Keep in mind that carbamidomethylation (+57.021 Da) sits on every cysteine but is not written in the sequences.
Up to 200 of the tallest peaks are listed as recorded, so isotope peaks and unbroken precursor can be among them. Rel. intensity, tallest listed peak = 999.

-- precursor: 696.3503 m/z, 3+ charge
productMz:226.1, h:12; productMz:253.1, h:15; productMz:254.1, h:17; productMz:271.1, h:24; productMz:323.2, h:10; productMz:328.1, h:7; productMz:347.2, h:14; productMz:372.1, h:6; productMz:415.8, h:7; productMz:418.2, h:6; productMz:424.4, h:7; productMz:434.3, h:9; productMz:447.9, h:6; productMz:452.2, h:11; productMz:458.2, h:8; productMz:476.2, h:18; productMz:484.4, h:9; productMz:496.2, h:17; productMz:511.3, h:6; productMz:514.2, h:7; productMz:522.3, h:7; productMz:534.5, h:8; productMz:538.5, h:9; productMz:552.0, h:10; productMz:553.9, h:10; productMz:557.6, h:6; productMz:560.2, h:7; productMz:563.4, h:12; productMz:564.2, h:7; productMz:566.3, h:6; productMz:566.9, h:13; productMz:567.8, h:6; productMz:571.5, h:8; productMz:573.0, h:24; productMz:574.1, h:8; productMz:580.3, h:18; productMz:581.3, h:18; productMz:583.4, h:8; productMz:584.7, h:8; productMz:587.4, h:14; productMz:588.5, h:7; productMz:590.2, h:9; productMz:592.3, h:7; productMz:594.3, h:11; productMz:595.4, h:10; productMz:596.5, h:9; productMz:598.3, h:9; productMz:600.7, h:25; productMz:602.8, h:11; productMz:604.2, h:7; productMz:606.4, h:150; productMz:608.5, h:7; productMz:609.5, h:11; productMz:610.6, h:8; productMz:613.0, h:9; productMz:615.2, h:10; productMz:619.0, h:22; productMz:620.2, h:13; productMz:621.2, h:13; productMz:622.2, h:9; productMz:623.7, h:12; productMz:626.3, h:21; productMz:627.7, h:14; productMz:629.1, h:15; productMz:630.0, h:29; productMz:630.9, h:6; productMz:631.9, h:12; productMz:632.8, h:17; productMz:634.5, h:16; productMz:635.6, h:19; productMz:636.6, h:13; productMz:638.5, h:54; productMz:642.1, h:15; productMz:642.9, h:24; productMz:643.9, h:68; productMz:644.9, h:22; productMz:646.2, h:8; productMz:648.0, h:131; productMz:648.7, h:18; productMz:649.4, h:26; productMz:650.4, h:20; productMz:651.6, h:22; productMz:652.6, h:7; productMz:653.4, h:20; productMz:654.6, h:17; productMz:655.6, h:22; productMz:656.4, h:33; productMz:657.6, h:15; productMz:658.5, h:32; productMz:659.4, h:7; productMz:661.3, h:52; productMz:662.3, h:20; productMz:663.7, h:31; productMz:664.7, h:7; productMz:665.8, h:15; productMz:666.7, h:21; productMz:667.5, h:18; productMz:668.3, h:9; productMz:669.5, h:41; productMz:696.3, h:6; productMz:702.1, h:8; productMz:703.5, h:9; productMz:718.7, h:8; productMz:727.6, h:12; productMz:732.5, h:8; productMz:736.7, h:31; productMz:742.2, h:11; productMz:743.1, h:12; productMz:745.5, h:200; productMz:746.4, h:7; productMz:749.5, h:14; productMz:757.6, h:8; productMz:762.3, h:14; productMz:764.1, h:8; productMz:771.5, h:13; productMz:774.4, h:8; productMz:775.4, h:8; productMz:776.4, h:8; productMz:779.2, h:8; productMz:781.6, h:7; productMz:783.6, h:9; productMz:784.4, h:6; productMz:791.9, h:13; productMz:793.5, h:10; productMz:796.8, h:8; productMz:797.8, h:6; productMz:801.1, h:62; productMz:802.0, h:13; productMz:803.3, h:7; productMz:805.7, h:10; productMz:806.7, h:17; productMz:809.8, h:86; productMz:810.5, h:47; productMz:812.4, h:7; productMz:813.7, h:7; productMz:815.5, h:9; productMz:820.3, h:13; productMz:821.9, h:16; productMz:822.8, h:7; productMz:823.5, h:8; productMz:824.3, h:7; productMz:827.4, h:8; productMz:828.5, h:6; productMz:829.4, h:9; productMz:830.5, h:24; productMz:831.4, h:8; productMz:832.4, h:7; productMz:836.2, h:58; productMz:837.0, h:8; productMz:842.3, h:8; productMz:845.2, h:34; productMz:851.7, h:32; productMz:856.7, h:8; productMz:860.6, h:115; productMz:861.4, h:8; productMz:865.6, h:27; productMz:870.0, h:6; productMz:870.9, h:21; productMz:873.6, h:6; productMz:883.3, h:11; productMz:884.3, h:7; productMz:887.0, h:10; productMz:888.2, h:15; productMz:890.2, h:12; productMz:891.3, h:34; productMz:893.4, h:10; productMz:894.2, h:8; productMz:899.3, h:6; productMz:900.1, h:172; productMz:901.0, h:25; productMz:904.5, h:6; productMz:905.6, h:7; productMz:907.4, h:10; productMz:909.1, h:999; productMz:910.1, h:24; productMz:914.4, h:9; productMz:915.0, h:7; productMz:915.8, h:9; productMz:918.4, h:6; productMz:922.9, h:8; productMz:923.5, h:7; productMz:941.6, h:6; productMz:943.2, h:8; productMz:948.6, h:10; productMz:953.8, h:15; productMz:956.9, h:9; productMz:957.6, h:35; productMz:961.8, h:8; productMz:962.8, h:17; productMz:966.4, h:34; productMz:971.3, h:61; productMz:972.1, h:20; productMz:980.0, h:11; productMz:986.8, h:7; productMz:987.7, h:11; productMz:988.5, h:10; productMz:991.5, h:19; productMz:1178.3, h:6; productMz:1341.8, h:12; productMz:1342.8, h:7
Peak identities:
271.1  b2
573.0  y10^2+
606.4  y17^3+
648.0  b18^3+
649.4  y12-H2O^2+
658.5  y12^2+
745.5  y14^2+
809.8  y15^2+
830.5  y7
831.4  y7 isotope
860.6  y16^2+
870.9  b16^2+
900.1  y17-H2O^2+
909.1  y17^2+
Potential peptides:
- (+27.99)-KNPTESSGNTGRPKEESLK 0.65
- K(+27.99)NPTESSGNTGRPKEESLK 0.10
Localization is not certain.

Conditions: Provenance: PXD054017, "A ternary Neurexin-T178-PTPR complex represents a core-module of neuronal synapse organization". Species listed for the study: Mus musculus and Rattus norvegicus. Enzyme: trypsin. Fragment tolerance: 0.5 m/z.